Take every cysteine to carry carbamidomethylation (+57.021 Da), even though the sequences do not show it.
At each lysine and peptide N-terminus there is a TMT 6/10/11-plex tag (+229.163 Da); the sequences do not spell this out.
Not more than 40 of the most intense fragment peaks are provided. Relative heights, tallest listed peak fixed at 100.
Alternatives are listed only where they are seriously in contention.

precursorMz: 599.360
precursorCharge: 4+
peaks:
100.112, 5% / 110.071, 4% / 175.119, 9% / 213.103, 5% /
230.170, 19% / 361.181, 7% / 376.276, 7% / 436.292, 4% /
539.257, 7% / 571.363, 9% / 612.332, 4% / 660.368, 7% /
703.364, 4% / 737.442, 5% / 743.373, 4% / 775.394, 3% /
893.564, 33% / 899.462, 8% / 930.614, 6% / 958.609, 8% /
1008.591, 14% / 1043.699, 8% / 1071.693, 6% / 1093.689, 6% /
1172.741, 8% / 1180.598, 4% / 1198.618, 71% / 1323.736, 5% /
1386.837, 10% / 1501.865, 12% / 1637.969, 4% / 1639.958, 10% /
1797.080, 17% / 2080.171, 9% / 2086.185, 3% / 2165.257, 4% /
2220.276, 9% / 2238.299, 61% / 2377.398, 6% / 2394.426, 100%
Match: GKINSITVDN(+0.98)CKK (0.99)
Modifications: deamidation on N10 | Molecular formula: C93[13C]16H188N22[15N]4O30S | Calculated mass: 2393.4124 Da | Intensity explained: 45% | Cleavages seen: 7 of 12 | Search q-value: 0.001 | Precursor neutral mass: 2393.411 Da | Residues the ladder does not order: G1-N4, V8-D9, C11-K12
Peak labels: intact tag at 230.170, y1 at 376.276, b4++ at 436.292, y3 at 893.564, a5 at 930.614, b5 at 958.609, y4 at 1008.591, a6 at 1043.699, b6 at 1071.693, b7 at 1172.741, y7 at 1323.736, b9 at 1386.837, b10 at 1501.865, parent at 2394.426

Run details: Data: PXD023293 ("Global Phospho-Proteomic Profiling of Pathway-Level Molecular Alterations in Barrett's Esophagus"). Organism: Homo sapiens. Sample details: material: esophageal biopsy; multiplexed: Barrett's esophagus, paired adjacent normal and non-Barrett's control biopsies. Proteolytic enzyme: trypsin. Data acquired on Q Exactive HF-X. Fragments with a clear isotope pattern were recalculated as singly charged ions.